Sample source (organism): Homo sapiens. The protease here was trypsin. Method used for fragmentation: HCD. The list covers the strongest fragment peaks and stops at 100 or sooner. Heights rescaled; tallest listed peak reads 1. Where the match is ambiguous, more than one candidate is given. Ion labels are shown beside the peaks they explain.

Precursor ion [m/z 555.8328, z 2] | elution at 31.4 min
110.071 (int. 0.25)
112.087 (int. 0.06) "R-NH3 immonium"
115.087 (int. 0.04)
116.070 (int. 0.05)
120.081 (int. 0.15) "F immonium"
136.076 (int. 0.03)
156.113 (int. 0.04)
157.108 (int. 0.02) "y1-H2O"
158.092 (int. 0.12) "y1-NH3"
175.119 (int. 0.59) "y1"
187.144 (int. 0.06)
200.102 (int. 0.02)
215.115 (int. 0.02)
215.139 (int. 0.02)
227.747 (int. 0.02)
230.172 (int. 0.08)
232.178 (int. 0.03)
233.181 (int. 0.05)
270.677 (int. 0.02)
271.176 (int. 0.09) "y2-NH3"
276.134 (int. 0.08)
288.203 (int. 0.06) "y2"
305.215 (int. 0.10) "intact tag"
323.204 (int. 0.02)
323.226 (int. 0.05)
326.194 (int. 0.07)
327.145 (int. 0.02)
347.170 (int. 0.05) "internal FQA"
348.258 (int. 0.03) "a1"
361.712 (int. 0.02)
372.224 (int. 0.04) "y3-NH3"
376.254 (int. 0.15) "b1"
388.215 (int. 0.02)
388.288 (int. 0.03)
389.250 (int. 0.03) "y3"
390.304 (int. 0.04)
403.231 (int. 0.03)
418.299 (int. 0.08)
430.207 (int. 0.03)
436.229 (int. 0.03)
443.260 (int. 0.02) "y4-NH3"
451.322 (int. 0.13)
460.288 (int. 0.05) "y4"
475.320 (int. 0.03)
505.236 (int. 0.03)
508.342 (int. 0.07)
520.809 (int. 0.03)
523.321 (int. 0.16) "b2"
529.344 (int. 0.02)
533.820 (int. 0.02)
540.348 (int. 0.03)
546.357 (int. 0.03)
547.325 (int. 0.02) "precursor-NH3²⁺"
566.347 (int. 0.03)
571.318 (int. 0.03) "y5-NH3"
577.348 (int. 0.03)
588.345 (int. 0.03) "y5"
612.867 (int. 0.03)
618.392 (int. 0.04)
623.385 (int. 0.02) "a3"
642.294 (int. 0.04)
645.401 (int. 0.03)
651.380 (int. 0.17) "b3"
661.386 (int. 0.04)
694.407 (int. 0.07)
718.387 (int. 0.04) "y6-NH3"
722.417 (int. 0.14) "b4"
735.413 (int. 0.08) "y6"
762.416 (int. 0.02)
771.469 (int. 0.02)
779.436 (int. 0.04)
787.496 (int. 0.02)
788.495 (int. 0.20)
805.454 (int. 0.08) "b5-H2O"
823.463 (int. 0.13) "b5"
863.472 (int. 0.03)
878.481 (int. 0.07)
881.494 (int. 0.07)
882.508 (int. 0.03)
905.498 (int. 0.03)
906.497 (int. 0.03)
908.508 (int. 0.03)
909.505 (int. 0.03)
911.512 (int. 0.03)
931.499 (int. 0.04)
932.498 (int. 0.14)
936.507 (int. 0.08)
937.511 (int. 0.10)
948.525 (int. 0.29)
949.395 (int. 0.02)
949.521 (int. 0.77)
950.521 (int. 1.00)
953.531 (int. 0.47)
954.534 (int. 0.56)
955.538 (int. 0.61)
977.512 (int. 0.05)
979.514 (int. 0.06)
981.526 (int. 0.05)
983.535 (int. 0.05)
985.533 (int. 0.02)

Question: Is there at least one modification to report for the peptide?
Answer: Yes. Reportable: a TMTpro tag on the N-terminus.

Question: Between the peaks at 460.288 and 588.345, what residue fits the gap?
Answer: Difference 128.057, in line with glutamine (Q) (residue mass 128.059).

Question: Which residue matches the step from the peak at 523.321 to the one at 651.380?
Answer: A residue mass of 128.059, that of glutamine (Q), matches the observed gap of 128.059.

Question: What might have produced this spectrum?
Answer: (tmtpro)-AFQATLR [99%]

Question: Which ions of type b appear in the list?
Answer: b1, b2, b3, b4 and b5.

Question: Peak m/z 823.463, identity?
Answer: Peak at m/z 823.463, assigned b5: the first 5 residues (AFQAT), charge 1+.

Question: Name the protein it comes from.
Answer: Integrator complex assembly factor BRAT1 (BRAT1, Q6PJG6), residues 470 to 476.